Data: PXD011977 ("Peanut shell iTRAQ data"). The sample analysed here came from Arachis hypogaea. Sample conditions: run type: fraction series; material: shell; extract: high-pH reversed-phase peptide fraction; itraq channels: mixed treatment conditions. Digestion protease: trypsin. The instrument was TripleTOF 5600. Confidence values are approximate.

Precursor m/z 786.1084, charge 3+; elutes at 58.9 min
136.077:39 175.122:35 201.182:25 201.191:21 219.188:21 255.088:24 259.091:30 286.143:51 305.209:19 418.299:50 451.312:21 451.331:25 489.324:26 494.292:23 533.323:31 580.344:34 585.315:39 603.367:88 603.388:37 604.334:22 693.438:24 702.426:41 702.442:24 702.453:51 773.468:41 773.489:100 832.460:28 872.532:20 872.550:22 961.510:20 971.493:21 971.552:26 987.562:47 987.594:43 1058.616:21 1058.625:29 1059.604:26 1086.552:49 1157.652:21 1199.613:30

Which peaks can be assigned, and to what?
  175.122 y1 +R
  585.315 y5
  1086.552 y10
  418.299 b1 +[iTRAQ8plex]-L
  489.324 b2 +A
  603.367 b3 +N
  702.442 b4 +V
  773.489 b5 +A
  872.550 b6 +V
  987.562 b7 +D
  1058.616 b8 +A
  961.510 y19-NH3++

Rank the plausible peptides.
[iTRAQ8plex]-LANVAVDAVLDSVSIATTHR (prob. 99%)

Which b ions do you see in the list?
b1, b2, b3, b4, b5, b6, b7 and b8.

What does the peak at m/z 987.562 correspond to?
The ion observed at m/z 987.562 is b7. It represents the first 7 residues (LANVAVD), charge 1+.